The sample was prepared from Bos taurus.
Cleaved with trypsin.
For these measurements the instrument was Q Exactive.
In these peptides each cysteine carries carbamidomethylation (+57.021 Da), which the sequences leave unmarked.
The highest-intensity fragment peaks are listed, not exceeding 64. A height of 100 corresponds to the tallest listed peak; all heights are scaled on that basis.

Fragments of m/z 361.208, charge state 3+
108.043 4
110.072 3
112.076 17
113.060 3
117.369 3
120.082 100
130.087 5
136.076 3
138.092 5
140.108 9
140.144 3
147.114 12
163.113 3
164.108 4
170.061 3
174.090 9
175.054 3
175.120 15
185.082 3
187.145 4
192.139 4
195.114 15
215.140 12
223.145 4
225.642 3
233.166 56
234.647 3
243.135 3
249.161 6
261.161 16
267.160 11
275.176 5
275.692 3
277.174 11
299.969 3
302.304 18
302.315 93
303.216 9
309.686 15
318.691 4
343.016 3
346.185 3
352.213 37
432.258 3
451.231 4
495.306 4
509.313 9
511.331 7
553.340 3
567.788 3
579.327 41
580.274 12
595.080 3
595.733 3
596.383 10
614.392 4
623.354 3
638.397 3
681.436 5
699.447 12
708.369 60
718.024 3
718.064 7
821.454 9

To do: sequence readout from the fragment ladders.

The precursor m/z of 361.208 at charge 3+ translates to a neutral mass of 1080.602 Da.

From a start of water plus a proton (19.018), the y ions read from the C-terminal end:
y1 147.114: +128.096 = K
y2 303.216: +156.102 = R
y3 432.258: +129.042 = E
y4 579.327: +147.069 = F
y5 708.369: +129.042 = E
y6 821.454: +113.085 = L/I
The last y ion falls 260.16 short of MH+, which corresponds to possibly F + L/I (order not shown)

Reading, N- to C-terminus: (260.16 Da)LEFERK (unresolved stretches are given as masses). I and L are not distinguished.

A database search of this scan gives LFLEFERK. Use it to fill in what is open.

Gap 260.16 -> LF (260.152)
Whole peptide: calculated 1080.597 Da, measured 1080.602.

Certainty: very high
Peak annotations:
immonium F	120.082
y1-NH3	130.087
y1	147.114
int LE-CO	215.140
a2	233.166
int LE	243.135
b2	261.161
y2	303.216
y3	432.258
y4	579.327
y5	708.369
y6	821.454